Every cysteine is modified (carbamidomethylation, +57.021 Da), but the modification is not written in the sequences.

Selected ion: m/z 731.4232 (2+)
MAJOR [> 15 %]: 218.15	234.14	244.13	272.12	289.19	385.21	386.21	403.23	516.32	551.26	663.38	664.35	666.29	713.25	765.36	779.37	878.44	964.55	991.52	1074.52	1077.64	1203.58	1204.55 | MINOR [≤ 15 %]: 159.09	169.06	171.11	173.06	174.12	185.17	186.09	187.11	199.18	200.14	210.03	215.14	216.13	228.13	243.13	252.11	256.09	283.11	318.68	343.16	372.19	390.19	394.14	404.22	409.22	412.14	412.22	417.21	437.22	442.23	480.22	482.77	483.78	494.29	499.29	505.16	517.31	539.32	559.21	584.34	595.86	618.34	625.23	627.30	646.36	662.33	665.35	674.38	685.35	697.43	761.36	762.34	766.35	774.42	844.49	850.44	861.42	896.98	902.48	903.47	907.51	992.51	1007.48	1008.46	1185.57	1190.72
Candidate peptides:
1. DGVILGADKVFISK	99%
Chemical formula: C67H112N16O20; Calculated monoisotopic mass: 1460.8239 Da; Error: +5.4 ppm; Bond coverage: 7 of 13; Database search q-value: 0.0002; Residues the ladder does not order: D1-G2, A7-V10, F11-I12, S13-K14
Ion assignments: 173.06 -> b2; 216.13 -> y2-H2O; 234.14 -> y2; 244.13 -> a3; 272.12 -> b3; 372.19 -> int. GADK; 385.21 -> b4; 482.77 -> y9 2+; 494.29 -> y4; 539.32 -> y10 2+; 595.86 -> y11 2+; 907.51 -> y8; 964.55 -> y9; 1077.64 -> y10; 1190.72 -> y11

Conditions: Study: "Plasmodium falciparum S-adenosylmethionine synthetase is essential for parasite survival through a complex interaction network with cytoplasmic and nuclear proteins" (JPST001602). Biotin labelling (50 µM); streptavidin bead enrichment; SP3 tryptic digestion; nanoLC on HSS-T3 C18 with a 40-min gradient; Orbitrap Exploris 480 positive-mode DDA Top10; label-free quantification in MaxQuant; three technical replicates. The sample: organism: Plasmodium falciparum; strain: NF54; extract: streptavidin pull-down of biotinylated proteins; method: nanoLC-MS/MS Orbitrap Exploris 480 DDA positive mode. Digestion of the proteins employed trypsin. Fragmentation method: HCD.